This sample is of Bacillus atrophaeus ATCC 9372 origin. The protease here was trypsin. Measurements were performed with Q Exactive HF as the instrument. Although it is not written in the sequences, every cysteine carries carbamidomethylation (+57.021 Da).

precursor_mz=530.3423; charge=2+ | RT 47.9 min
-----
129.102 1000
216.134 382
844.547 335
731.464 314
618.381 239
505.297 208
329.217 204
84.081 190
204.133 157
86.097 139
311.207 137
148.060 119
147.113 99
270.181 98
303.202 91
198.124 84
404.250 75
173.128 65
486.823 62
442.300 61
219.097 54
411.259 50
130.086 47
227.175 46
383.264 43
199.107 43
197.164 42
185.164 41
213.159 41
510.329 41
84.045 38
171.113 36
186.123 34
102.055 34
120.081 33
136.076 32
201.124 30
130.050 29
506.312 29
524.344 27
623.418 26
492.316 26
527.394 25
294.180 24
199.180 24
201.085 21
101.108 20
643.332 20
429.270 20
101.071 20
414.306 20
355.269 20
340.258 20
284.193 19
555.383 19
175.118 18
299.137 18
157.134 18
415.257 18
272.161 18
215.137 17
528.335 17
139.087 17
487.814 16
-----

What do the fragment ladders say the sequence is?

Given a precursor m/z of 530.3423 and a charge of 2+, the neutral mass equals 1058.670 Da.

y-ion ladder, read starting at the C-terminus, from H2O plus a proton (19.018):
y1 147.113: +128.095 = K
y2 204.133: +57.020 = G
y3 303.202: +99.069 = V
y4 404.250: +101.048 = T
y5 505.297: +101.047 = T
y6 618.381: +113.084 = L/I
y7 731.464: +113.083 = L/I
y8 844.547: +113.083 = L/I
Subtract the last y ion from the whole peptide (MH+): 215.13 = a gap consistent with K + S

b series | from N-terminus | start H+ (1.007):
b2 216.134: +215.127 = a gap consistent with K + S
b3 329.217: +113.083 = L/I
b4 442.300: +113.083 = L/I
b5 555.383: +113.083 = L/I

Combined: [215.127]LLLTTVGK. These steps give only the mass of each gap. Read L as L or I.

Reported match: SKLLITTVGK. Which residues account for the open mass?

215.127 = SK (calculated 215.127)
The peptide's calculated mass is 1058.670 Da.

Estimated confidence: confident
Ions assigned: y1 147.11, y2 204.13, y3 303.20, y4 404.25, y5 505.30, y6 618.38, y7 731.46, y8 844.55, y9(2+) 486.82, b2 216.13, b3 329.22, b4 442.30, b5 555.38, y1-H2O 129.10, y1-NH3 130.09, y2-H2O 186.12, b2-H2O 198.12, b2-NH3 199.11, b3-H2O 311.21, a4 414.31, a5 527.39, TV-CO internal 173.13, LL-CO internal 199.18, TV internal 201.12, IT internal 215.14, LL internal 227.18, LLI internal 340.26, KLL internal 355.27, ITTV internal 415.26, LITT internal 429.27, K-NH3 immonium 84.08, L/I immonium 86.10, K immonium 101.11